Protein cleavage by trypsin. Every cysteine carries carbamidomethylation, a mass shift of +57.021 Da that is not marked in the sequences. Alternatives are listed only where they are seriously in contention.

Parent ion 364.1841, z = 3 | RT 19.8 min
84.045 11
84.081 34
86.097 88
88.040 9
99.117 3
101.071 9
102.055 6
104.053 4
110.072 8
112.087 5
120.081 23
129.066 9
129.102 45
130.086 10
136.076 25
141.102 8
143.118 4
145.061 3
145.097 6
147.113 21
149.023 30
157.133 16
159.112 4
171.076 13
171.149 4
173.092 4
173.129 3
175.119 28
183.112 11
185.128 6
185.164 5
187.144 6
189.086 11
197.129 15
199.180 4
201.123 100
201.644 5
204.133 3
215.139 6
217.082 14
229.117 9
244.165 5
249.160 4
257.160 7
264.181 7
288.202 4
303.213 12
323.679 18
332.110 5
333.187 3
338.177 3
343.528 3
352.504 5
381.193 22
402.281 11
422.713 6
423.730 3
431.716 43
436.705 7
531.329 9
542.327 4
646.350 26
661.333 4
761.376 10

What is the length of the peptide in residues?
9 residues in total.

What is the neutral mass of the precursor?
The neutral mass is 1089.530 Da, from (m/z − 1.00728) × 3.

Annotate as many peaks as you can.
m/z 84.05: immonium E-H2O
m/z 84.08: immonium K-NH3
m/z 86.10: immonium L/I
m/z 88.04: a1
m/z 102.06: immonium E
m/z 112.09: immonium R-NH3
m/z 175.12: y1
m/z 187.14: internal LT-CO
m/z 189.09: internal TD-CO
m/z 197.13: internal LT-H2O
m/z 201.12: a2
m/z 201.64: y3²⁺
m/z 215.14: internal LT
m/z 217.08: internal TD
m/z 229.12: b2
m/z 257.16: y4-H2O²⁺
m/z 303.21: y2
m/z 323.68: y5²⁺
m/z 332.11: internal TDD
m/z 381.19: y6²⁺
m/z 402.28: y3
m/z 422.71: y7-H2O²⁺
m/z 431.72: y7²⁺
m/z 531.33: y4
m/z 646.35: y5
m/z 761.38: y6

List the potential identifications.
1. DLTDDEVKR, very high

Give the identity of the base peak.
The peak at m/z 201.123 is a2: the first 2 residues (DL), charge 1+, minus CO.

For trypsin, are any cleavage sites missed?
The peptide has 1, after K8.

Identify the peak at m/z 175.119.
m/z 175.119, ion y1, the last residue (R), charge 1+.

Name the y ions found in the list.
y1, y2, y3, y4, y5, y6 and y7.